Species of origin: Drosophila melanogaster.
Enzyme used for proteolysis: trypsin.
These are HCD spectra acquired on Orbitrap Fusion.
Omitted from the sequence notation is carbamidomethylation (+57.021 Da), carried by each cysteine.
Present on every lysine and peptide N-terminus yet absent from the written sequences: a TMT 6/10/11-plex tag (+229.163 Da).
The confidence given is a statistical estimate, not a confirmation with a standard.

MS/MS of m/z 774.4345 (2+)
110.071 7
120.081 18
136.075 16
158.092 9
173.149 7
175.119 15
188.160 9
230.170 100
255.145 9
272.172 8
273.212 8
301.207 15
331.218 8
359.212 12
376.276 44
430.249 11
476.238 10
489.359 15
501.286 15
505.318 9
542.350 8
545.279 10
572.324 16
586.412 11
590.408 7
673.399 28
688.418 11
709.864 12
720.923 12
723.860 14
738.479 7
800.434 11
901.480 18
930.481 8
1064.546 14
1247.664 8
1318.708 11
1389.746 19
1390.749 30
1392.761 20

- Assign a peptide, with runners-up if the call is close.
  ALQTEEYVLPR
Match probability: 0.99

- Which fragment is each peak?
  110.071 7 ?
120.081 18 ?
136.075 16 immonium Y
158.092 9 y1-NH3
173.149 7 ?
175.119 15 y1
188.160 9 ?
230.170 100 whole tag
255.145 9 y2-NH3
272.172 8 y2
273.212 8 a1
301.207 15 b1
331.218 8 ?
359.212 12 ?
376.276 44 ?
430.249 11 ?
476.238 10 ?
489.359 15 ?
501.286 15 ?
505.318 9 ?
542.350 8 b3
545.279 10 ?
572.324 16 ?
586.412 11 ?
590.408 7 ?
673.399 28 ?
688.418 11 ?
709.864 12 ?
720.923 12 ?
723.860 14 ?
738.479 7 ?
800.434 11 ?
901.480 18 b6
930.481 8 ?
1064.546 14 b7
1247.664 8 y10
1318.708 11 ?
1389.746 19 ?
1390.749 30 ?
1392.761 20 ?

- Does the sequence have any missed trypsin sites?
  Count: 0.

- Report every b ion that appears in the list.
  b1, b3, b6 and b7.